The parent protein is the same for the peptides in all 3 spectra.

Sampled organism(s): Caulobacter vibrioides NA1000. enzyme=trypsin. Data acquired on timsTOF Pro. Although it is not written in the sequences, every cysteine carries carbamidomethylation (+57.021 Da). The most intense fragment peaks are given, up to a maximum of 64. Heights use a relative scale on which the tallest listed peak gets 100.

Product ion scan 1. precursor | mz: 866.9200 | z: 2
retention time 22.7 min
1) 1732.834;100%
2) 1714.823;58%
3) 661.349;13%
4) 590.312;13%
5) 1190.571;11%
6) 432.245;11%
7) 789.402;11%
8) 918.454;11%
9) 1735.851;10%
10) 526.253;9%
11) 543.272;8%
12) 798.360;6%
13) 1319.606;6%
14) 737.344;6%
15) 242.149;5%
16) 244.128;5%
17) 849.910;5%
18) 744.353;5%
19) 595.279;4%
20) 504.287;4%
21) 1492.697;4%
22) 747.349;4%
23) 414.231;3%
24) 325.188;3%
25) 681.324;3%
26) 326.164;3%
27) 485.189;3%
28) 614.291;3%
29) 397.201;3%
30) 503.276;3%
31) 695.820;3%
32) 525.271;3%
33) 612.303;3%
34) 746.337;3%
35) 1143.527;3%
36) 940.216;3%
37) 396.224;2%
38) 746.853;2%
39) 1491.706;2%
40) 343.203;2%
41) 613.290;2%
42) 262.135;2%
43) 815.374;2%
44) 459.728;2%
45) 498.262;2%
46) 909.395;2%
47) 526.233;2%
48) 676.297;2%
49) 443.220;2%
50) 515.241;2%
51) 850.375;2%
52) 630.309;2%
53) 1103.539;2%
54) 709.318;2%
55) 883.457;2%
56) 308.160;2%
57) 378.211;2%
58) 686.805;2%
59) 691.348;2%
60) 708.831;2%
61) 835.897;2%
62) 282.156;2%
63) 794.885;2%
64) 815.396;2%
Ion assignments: y2 = 262.135; y4 = 432.245; y5 = 503.276; y6 = 590.312; y7 = 661.349; y8 = 789.402; y9 = 918.454; y9++ = 459.728; y11 = 1103.539; y12 = 1190.571; y13 = 1319.606; y14++ = 695.820; y15 = 1491.706; y15++ = 746.337; b2 = 242.149; b3 = 343.203; b4 = 414.231; b5 = 543.272; b6 = 630.309; b7 = 744.353; b8 = 815.396; b11 = 1143.527; y2-H2O = 244.128; y15-H2O++ = 737.344; b3-H2O = 325.188; b4-H2O = 396.224; b4-NH3 = 397.201; b5-H2O = 525.271; b5-NH3 = 526.253; b6-H2O = 612.303; b6-NH3 = 613.290; b8-NH3 = 798.360; precursor = 1732.834; y15 M+1 = 1492.697
Candidates, best first:
#1 QLTAESNAEQASAGLDK | 0.99

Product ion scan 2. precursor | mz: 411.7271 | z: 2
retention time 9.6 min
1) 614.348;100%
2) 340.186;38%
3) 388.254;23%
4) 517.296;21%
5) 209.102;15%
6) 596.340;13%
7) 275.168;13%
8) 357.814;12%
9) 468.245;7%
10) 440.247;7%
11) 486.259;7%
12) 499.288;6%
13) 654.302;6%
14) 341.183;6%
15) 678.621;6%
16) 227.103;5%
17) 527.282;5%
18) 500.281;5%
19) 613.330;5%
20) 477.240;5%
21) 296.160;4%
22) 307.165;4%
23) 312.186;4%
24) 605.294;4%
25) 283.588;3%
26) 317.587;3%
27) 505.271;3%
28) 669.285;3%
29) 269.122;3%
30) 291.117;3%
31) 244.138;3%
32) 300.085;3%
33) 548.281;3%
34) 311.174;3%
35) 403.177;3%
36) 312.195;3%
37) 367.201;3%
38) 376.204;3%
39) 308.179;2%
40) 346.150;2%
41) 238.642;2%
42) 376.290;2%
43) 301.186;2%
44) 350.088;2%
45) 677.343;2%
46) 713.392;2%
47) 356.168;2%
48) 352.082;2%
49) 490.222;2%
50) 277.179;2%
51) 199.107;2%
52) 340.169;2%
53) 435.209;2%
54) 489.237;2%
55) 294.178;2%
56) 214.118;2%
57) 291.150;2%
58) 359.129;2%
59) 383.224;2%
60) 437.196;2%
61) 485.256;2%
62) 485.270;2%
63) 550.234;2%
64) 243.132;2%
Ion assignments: y3 = 275.168; y4 = 388.254; y5 = 517.296; y6 = 614.348; y7++ = 376.204; b2 = 209.102; b5 = 548.281; y5-H2O = 499.288; y6-H2O = 596.340; y7-H2O++ = 367.201; internal-PE-CO = 199.107; internal-PE = 227.103; internal-EL = 243.132; internal-PEL = 340.186; internal-PELAG = 468.245; internal-HPEL = 477.240
Candidates, best first:
#1 AHPELAGK | 0.99

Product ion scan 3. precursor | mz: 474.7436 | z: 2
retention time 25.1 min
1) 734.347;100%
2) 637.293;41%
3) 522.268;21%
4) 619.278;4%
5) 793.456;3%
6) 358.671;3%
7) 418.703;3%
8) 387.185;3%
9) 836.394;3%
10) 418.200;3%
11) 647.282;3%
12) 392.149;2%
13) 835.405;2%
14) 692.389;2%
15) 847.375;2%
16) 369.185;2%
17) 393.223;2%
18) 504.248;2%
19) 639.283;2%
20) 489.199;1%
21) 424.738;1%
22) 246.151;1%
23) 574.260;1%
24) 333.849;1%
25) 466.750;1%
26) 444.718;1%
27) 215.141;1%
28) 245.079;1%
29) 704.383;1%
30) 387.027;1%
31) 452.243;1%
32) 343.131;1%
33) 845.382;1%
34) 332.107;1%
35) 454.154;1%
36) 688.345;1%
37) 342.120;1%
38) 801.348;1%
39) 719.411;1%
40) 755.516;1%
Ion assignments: y3 = 393.223; y4 = 522.268; y5 = 637.293; y6 = 734.347; y7 = 835.405; y7++ = 418.200; b2 = 215.141; y5-H2O = 619.278; y6-H2O++ = 358.671; internal-DE = 245.079; internal-DEF = 392.149; internal-PDEF = 489.199
Candidates, best first:
#1 LTPDEFAR | 0.99

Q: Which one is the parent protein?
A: 2-oxo-4-hydroxy-4-carboxy-5-ureidoimidazoline decarboxylase (CCNA_02689, A0A0H3CCU1).

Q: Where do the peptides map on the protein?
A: AHPELAGK (72-79), QLTAESNAEQASAGLDK (85-101), LTPDEFAR (102-109).

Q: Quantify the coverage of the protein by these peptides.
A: That is 33 of 174 residues, so 19%.